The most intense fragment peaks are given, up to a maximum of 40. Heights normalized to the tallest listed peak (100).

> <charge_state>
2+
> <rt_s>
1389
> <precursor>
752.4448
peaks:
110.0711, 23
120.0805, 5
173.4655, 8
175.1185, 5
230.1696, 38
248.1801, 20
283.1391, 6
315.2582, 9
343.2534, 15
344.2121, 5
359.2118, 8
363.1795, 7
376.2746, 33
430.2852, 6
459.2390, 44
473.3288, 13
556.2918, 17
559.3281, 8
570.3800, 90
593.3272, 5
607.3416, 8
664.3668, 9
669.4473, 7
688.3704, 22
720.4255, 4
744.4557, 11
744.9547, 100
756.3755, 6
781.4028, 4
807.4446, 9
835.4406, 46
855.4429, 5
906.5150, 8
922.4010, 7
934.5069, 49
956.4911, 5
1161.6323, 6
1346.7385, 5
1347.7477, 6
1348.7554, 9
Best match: (+229.16)-ISEEFVPPK(+229.16) (prob. 99%)
Chemical formula: C65[13C]8H116N12[15N]2O19; Error: +0.0 ppm; Bonds covered: 8 of 8; Protein match: Eukaryotic translation initiation factor 3 subunit B (PRT1, G0RXS6); Residues: 138-146; Residues whose order the peaks leave open: none
Ion assignments:
ion	m/z
y3	570.38
b6	934.51
b5	835.44
tag ion	230.17
y1	376.27
b4	688.37
b1	343.25
y2	473.33
a1	315.26
a5	807.44
a6	906.52
b3	559.33
y4	669.45
y8	1161.63
b2	430.29
imm F	120.08

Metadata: Sample source (organism): Thermochaetoides thermophila. Experimental condition: strain: CGMCC 3.17990; material: mycelium; medium: CCM medium; time: 3 days growth; temperature: 30, 50 and 55 °C mixed in one TMT set; fraction: 18. enzyme=trypsin. The peptide ions were fragmented by HCD; the mass spectrometer was Q Exactive Plus.